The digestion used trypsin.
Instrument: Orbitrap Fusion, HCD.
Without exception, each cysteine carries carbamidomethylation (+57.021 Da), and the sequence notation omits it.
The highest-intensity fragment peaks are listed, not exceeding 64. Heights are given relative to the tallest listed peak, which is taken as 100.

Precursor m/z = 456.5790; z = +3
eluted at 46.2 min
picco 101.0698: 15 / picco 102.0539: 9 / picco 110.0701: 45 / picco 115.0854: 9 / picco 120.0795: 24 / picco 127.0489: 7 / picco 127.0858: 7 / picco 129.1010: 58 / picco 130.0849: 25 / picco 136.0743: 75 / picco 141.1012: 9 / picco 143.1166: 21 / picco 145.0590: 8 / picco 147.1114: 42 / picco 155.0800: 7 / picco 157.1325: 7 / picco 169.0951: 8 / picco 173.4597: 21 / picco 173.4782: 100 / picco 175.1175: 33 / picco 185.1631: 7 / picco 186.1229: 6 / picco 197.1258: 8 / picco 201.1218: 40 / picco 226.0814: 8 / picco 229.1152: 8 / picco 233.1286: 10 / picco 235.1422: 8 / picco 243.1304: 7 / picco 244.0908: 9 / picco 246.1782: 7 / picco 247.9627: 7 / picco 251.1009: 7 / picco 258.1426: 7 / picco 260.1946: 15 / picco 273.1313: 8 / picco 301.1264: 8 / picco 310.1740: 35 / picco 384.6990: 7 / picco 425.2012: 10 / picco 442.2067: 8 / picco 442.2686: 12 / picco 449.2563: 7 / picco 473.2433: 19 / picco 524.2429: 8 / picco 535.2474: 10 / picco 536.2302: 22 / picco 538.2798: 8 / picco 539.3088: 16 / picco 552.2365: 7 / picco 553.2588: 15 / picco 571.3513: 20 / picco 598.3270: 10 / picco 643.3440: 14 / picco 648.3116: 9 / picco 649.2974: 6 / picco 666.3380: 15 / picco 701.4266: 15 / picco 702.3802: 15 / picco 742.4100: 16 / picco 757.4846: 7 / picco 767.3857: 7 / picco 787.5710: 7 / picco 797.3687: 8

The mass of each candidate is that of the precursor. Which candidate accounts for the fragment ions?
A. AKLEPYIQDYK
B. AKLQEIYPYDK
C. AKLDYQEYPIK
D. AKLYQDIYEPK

Candidate A, AKLEPYIQDYK. Per candidate, the matched b and y ions number 8 for A, 2 for B, 2 for C and 1 for D.

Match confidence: confident
Marked peaks:
immonium Q: 101.07
immonium E: 102.05
y1-H2O: 129.10
y1-NH3: 130.08
immonium Y: 136.07
y1: 147.11
y2: 310.17
y3: 425.20
b4: 442.27
y4-H2O: 535.25
y4-NH3: 536.23
b5: 539.31
y4: 553.26
y5: 666.34
b6: 702.38